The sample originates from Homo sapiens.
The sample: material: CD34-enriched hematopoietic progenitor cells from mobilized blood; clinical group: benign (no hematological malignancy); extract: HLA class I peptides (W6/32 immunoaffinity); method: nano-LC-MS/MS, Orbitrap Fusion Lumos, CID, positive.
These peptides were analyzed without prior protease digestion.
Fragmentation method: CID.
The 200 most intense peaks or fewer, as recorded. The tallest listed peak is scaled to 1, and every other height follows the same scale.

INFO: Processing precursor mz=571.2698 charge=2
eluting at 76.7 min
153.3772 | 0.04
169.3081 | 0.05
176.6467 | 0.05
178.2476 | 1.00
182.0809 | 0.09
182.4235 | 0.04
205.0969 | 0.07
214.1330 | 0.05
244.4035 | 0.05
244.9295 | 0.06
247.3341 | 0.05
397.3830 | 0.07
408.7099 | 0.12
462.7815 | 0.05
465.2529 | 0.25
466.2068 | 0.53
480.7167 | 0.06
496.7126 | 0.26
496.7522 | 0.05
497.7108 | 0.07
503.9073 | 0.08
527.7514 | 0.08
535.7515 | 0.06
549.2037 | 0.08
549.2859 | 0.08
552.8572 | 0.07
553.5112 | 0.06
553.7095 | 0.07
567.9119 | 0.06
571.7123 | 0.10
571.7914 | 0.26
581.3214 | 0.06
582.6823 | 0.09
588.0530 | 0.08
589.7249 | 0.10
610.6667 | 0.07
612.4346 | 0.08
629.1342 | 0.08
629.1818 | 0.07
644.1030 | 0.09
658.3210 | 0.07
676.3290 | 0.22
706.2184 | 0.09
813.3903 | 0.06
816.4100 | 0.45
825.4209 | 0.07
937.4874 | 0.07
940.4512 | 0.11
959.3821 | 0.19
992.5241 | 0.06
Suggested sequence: NSDFLVHFY (high, 99%)
Modified residues: none | Elemental formula: C55H72N12O15 | Precursor error: +0.9 ppm | Explained intensity: 19% | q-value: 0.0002 | Source protein: Ral GTPase-activating protein subunit alpha-2 (RALGAPA2, Q2PPJ7) | Location: 1032-1040 | Organism: Homo sapiens
Peak labels: 182.0809 [y1] | 466.2068 [y3] | 658.3210 [b6-18] | 676.3290 [b6] | 813.3903 [b7] | 825.4209 [y6] | 940.4512 [y7]